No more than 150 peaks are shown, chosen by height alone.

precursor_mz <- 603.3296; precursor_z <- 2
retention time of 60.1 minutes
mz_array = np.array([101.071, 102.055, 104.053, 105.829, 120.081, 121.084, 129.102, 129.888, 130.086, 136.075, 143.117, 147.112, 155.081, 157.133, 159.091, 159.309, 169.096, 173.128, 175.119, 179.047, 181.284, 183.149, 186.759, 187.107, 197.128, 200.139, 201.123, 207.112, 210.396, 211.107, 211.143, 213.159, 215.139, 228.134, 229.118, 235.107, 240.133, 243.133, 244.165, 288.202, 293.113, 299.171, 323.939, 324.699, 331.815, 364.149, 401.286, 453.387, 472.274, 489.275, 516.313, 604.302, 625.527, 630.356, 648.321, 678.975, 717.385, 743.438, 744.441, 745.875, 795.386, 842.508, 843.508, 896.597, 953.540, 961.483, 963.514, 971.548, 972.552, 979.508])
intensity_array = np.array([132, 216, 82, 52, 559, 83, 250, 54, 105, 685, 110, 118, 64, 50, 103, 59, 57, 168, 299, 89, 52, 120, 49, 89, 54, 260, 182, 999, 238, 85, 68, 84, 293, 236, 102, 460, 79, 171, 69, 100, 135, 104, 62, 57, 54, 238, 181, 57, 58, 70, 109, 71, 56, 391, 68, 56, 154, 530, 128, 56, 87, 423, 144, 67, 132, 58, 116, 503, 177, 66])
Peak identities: 175.12 y1 | 288.20 y2 | 401.29 y3 | 516.31 y4 | 630.36 y5 | 743.44 y6 | 842.51 y7 | 971.55 y8 | 235.11 b2 | 364.15 b3 | 953.54 y8-H2O | 207.11 a2 | 200.14 int LN-CO | 201.12 int EV-CO | 211.11 int EV-H2O | 213.16 int VL | 228.13 int LN | 229.12 int EV | 293.11 int YE | 102.06 imm(E) | 136.08 imm(Y) | 744.44 y6+i | 843.51 y7+i | 972.55 y8+i
Best match: AYEVLNDILR (99%)
Molecular formula: C54H88N14O17
Protein: RNA-binding protein RO60 (LOC116296927, A0A6P8HZQ9)
Protein positions: 128-137
Order taken from the database: A1-Y2

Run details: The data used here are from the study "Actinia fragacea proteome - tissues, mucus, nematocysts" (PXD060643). The biological source of the sample is Actinia fragacea. Sample conditions: extract: SDT buffer protein extract, trypsin digest. Cleavage enzyme: trypsin. Instrument of acquisition: Q Exactive HF.